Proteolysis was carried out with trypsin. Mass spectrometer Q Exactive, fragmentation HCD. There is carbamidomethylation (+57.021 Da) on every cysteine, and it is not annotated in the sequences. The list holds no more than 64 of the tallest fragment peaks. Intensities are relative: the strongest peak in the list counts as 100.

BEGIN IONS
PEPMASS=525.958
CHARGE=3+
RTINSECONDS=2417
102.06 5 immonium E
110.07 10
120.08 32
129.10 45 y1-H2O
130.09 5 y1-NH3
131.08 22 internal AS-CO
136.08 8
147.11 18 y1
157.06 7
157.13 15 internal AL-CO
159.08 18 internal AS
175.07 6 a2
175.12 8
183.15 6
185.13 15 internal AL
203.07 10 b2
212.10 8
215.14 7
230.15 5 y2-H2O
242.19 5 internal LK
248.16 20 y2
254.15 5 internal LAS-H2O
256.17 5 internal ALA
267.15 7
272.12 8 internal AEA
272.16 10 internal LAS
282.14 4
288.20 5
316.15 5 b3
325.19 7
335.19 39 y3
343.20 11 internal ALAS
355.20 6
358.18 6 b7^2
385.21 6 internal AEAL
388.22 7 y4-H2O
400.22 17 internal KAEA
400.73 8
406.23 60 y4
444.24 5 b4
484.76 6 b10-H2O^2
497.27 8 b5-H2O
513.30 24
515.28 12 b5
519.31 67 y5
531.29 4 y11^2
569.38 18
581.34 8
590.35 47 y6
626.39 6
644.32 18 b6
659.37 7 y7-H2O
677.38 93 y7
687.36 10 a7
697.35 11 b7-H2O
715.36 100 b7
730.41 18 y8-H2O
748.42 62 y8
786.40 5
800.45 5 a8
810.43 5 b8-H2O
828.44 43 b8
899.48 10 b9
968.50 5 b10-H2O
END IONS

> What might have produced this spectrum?
SDLKAEALASAIASTK
Assignment confidence: 99%